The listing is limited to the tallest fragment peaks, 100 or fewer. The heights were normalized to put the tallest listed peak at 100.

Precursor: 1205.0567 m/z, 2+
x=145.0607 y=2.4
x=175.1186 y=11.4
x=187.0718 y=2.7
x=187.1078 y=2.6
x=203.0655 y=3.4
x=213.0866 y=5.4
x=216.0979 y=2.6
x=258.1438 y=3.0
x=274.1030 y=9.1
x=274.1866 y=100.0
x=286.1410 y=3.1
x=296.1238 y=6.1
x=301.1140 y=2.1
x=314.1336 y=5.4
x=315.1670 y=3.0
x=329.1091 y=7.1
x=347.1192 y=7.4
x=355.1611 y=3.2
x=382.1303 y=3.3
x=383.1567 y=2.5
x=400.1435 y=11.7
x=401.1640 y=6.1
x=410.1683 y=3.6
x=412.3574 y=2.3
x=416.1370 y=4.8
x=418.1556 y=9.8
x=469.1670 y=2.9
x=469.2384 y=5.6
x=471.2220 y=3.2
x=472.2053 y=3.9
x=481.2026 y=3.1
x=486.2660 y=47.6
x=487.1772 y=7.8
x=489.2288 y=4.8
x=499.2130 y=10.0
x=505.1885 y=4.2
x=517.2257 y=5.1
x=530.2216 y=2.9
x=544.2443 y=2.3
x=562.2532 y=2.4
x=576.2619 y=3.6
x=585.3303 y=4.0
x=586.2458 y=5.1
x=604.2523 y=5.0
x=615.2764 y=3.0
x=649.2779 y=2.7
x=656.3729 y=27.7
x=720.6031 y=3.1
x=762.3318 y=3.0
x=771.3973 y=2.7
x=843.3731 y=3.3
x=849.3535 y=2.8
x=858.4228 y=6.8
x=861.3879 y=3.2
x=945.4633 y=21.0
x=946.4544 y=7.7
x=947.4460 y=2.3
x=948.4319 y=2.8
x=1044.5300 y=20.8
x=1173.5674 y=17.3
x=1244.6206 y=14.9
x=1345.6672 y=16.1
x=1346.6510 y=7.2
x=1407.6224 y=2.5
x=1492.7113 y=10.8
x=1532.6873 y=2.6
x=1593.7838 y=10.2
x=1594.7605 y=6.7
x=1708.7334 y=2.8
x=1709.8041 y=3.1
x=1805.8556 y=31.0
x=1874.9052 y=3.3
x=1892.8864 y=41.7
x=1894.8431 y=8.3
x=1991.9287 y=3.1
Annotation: y1 +R (175.1186) | y2 +V (274.1866) | y4 +PD (486.2660) | y5 +V (585.3303) | y6 +A (656.3729) | y7 +D (771.3973) | y8 +S (858.4228) | y9 +S (945.4633) | y10 +V (1044.5300) | y11 +E (1173.5674) | y12 +A (1244.6206) | y13 +T (1345.6672) | y14 +F (1492.7113) | y15 +T (1593.7838) | y17 +PD (1805.8556) | y18 +S (1892.8864) | y19 +V (1991.9287) | b2 +GS (145.0607) | b4 +SD (347.1192) | b5 +A (418.1556) | b6 +V (517.2257) | b7 +S (604.2523) | y4-NH3 (469.2384) | b4-H2O (329.1091) | b5-H2O (400.1435) | b6-H2O (499.2130) | b7-H2O (586.2458) | a6 (489.2288) | a7 (576.2619) | internal-DA (187.0718) | internal-VS (187.1078) | internal-SD (203.0655) | internal-PD (213.0866) | internal-AVS (258.1438) | internal-SDA (274.1030) | internal-DAV (286.1410) | internal-PDT-H2O (296.1238) | internal-PDT (314.1336) | internal-SPDT (401.1640) | internal-PDTFT (562.2532)
Peptide: GSSDAVSPDTFTAEVSSDAVPDVR, probability 0.99
Mods: none; Calculated mass: 2408.0979 Da; Precursor mass error: +0.4 ppm; Intensity explained: 80%; Bond coverage: 19 of 23; Protein's organism: Homo sapiens; Stretches of unproven order: G1-S2, S3-D4, P8-D9, P21-D22

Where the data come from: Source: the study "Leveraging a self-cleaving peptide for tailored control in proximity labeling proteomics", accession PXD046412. In terms of species, the sample is from Homo sapiens. The sample: material: cells; extract: streptavidin pull-down of biotinylated proteins. Enzymatic digestion was performed using trypsin. The spectra were recorded on Q Exactive HF. Fragment peaks have been charge-reduced to 1+ wherever their charge could be determined.